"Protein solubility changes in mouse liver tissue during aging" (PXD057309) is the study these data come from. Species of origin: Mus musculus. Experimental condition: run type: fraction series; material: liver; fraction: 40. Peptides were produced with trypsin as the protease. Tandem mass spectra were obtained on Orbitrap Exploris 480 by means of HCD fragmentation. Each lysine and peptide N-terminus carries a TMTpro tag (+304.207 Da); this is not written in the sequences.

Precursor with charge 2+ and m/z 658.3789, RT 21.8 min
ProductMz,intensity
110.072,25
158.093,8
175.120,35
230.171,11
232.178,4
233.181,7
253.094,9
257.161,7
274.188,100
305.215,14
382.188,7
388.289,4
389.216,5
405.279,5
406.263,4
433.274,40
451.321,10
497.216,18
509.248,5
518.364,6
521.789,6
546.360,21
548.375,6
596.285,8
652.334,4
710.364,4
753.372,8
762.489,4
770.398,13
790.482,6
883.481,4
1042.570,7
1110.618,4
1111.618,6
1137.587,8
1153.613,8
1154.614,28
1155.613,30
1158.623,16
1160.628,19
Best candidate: QIPFHDVR
Certainty: 0.99
Theoretical neutral mass: 1314.7369 Da
Precursor error: +4.8 ppm
Explained intensity: 68%
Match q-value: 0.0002
Measured neutral mass: 1314.743 Da
Residues the ladder does not order: P3-F4
Assignments: 110.072 (immonium H), 158.093 (y1-NH3), 175.120 (y1), 253.094 (int. HD), 257.161 (y2-NH3), 274.188 (y2), 305.215 (cleaved tag), 382.188 (int. PFH), 389.216 (y3), 405.279 (a1), 433.274 (b1), 497.216 (int. PFHD), 509.248 (y4-NH3), 518.364 (a2), 521.789 (b6^2), 546.360 (b2), 596.285 (int. PFHDV), 753.372 (y6-NH3), 762.489 (a4), 770.398 (y6), 790.482 (b4), 883.481 (y7), 1042.570 (b6)